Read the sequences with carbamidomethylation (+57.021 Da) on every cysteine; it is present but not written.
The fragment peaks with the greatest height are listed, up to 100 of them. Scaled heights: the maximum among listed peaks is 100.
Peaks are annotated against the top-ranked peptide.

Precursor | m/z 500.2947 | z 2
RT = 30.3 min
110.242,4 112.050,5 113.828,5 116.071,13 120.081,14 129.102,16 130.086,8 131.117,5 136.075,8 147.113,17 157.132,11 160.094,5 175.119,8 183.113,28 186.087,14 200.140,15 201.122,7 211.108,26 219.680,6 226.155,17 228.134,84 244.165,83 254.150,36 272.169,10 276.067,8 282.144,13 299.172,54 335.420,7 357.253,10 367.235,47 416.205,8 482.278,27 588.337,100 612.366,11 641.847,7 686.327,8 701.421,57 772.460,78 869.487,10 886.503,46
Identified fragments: 147.113 y1 +K, 244.165 y2 +P, 357.253 y3 +L, 588.337 y6 +SGS, 701.421 y7 +L, 772.460 y8 +A, 886.503 y9 +N, 228.134 b2 +LN, 299.172 b3 +A, 129.102 y1-H2O, 130.086 y1-NH3, 226.155 y2-H2O, 211.108 b2-NH3, 282.144 b3-NH3, 200.140 a2, 183.113 LS-H2O internal, 186.087 NA internal, 201.122 LS internal
Match: LNALSGSLPK, very high
Mods: none | Elemental formula: C44H78N12O14 | Monoisotopic mass: 998.5760 Da | Error: -1.2 ppm | Backbone bonds with an ion: 7 of 9 | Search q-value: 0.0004 | Measured neutral mass: 998.575 Da

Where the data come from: Sample: Arabidopsis thaliana. The sample: treatment: anti-FLAG immunoprecipitation. The enzyme used for digestion was trypsin. The instrument in this experiment was Orbitrap Fusion Lumos; ions were fragmented by HCD.